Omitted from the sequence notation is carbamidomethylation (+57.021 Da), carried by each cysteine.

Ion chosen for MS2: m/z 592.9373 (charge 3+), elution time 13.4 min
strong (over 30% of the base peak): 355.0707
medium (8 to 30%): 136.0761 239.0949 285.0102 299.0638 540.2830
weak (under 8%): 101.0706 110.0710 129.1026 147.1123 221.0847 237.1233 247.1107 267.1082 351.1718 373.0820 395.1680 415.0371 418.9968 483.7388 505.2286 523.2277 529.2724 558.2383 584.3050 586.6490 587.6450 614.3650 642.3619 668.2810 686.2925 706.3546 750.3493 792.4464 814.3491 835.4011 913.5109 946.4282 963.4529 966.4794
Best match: EHQQYQQELNQM[+15.9949]GK
Est. probability: 99%
Elemental formula: C73H113N23O27S | Calculated monoisotopic mass: 1775.7897 Da | Precursor mass error: +0.2 ppm | Cleavages seen: 9 of 13 | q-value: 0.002 | Source protein: Cilia- and flagella-associated protein 141 (CFAP141, Q5VU69) | Position in protein: 81-94 | Organism: Homo sapiens | Precursor neutral mass: 1775.790 Da
Matched peaks:
147.1123 y1
351.1718 y3
706.3546 y6
835.4011 y7
963.4529 y8
267.1082 b2
395.1680 b3
523.2277 b4
686.2925 b5
814.3491 b6
129.1026 y1-H2O
529.2724 y5-CH4SO
642.3619 y6-CH4SO
946.4282 y8-NH3
668.2810 b5-H2O
101.0706 immonium Q
110.0710 immonium H
136.0761 immonium Y

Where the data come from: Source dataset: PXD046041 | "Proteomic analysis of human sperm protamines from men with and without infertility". The analysed material came from Homo sapiens. Conditions of this sample: material: sperm; extract: acid-extracted protamines, gel bands of protamine 1 and 2. The protease used was trypsin. Measured on Orbitrap Fusion Lumos.